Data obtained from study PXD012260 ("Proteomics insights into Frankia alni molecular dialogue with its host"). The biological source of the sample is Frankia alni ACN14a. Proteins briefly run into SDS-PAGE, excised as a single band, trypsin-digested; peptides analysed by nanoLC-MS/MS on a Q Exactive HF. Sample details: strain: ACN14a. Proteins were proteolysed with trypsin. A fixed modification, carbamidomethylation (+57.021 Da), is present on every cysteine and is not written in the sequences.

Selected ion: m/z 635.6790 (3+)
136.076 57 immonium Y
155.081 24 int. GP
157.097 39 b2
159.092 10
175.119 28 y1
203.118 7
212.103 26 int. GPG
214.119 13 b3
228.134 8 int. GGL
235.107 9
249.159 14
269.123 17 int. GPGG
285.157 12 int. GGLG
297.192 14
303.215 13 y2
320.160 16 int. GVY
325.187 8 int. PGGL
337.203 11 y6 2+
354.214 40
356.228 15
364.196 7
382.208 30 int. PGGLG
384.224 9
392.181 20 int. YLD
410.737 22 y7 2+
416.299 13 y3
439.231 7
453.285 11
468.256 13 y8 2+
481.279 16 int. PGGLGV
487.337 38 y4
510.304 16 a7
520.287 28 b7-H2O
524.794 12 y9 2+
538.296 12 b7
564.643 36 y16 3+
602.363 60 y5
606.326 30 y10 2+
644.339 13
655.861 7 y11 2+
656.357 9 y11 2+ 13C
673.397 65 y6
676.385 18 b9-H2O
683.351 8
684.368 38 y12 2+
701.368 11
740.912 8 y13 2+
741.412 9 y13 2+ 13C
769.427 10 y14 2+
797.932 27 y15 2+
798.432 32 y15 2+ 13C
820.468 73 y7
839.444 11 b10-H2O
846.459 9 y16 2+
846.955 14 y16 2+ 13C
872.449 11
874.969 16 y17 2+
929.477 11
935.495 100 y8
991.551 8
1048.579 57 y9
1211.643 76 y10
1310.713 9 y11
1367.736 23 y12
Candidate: GVGPGGLGVYLDFADAIKR (99%)
Modifications: none
Explained intensity: 86%
Bond coverage: 17 of 18
Protein: succinate dehydrogenase (sdhA, Q0RE27)
Species: Frankia alni
Precursor neutral mass: 1904.015 Da
Residues whose order the peaks leave open: G1-V2